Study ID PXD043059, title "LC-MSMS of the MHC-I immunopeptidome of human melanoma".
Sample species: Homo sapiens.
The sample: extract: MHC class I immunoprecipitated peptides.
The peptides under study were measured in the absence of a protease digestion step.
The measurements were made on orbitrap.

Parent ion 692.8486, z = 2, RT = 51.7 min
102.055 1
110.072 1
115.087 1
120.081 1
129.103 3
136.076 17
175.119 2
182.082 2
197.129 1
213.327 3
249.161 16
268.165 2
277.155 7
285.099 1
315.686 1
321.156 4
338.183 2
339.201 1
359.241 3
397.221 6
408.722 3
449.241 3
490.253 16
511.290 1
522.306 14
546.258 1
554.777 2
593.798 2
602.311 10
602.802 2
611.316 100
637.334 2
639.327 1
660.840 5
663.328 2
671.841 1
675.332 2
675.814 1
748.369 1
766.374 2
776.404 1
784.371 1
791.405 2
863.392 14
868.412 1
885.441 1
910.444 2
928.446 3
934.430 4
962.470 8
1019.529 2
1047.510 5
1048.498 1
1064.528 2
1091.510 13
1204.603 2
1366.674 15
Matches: {"YLEGERDAIRY": "99%"}
Chemical formula: C61H93N17O20
Calculated mass: 1383.6783 Da
Precursor mass error: +3.2 ppm
Bond coverage: 9 of 10
Protein: E3 ubiquitin-protein ligase UBR2 (UBR2, Q8IWV8)
Location: 1583-1593
Protein's organism: Homo sapiens
Neutral mass: 1383.683 Da
Stretches of unproven order: G4-E5
Identified fragments: 102.055: immonium E | 136.076: immonium Y | 182.082: y1 | 249.161: a2 | 277.155: b2 | 321.156: y2-NH3 | 338.183: y2 | 397.221: y6++ | 490.253: y8++ | 522.306: y4 | 546.258: y9-NH3++ | 554.777: y9++ | 593.798: b10-NH3++ | 602.311: b10++ | 602.802: y10-NH3++ | 611.316: y10++ | 637.334: y5 | 748.369: b6 | 776.404: y6-NH3 | 863.392: b7 | 934.430: b8 | 962.470: y8-NH3 | 1047.510: b9 | 1091.510: y9-NH3 | 1204.603: y10-NH3